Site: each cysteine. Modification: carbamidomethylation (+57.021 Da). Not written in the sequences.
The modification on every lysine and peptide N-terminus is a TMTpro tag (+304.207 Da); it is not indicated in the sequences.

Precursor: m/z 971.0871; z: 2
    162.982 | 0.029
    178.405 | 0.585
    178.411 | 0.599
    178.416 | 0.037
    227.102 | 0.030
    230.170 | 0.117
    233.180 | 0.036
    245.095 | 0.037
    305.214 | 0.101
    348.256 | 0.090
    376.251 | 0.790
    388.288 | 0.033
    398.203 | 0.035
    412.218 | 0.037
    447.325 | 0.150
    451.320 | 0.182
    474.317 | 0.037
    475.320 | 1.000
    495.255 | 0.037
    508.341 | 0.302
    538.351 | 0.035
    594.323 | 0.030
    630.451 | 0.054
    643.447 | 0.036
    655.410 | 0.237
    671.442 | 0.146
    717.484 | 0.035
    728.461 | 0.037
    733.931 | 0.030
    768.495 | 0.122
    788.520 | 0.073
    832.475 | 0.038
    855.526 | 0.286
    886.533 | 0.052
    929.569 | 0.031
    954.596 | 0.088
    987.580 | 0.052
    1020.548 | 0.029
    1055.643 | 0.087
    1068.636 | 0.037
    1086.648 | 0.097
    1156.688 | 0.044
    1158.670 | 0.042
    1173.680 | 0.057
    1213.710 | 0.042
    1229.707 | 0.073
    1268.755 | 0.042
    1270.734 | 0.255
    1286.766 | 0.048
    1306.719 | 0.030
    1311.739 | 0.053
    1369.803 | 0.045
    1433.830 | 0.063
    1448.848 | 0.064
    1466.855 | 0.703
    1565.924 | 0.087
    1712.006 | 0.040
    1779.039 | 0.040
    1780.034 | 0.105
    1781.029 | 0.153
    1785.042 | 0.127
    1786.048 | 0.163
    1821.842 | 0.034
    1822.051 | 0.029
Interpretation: AVPVGGTTVSLFGK
ID confidence: high, 99%
Mods: only the fixed ones; Calculated monoisotopic mass: 1940.1592 Da; Error: +0.2 ppm; Source protein: Phosphatidylinositol 3-kinase catalytic subunit type 3 (PIK3C3, Q8NEB9); Position in protein: 119-132; Organism: Homo sapiens
Explained peaks:
- 305.214: whole tag
- 348.256: a1
- 376.251: b1
- 412.218: internal PVGGT
- 447.325: a2
- 451.320: y1
- 475.320: b2
- 508.341: y2
- 643.447: a4
- 655.410: y3
- 671.442: b4
- 728.461: b5
- 733.931: y12^2
- 768.495: y4
- 855.526: y5
- 886.533: b7
- 954.596: y6
- 987.580: b8
- 1055.643: y7
- 1068.636: b9-H2O
- 1086.648: b9
- 1156.688: y8
- 1173.680: b10
- 1213.710: y9
- 1268.755: b11-H2O
- 1270.734: y10
- 1286.766: b11
- 1369.803: y11
- 1433.830: b12
- 1448.848: y12-H2O
- 1466.855: y12
- 1565.924: y13

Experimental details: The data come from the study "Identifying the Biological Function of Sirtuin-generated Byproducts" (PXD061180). The sample is from Homo sapiens. Recorded for this sample: strain: HCT116; material: cell lysate; extract: soluble fraction after 48-58 °C heat gradient; multiplexed treatments: water control, O-acetyl-ADP-ribose, ADP-ribose, nicotinamide, NAD, AMP (1 mM each). The peptides come from proteins digested with trypsin. The spectra come from Orbitrap Fusion Lumos, and fragmentation was by HCD.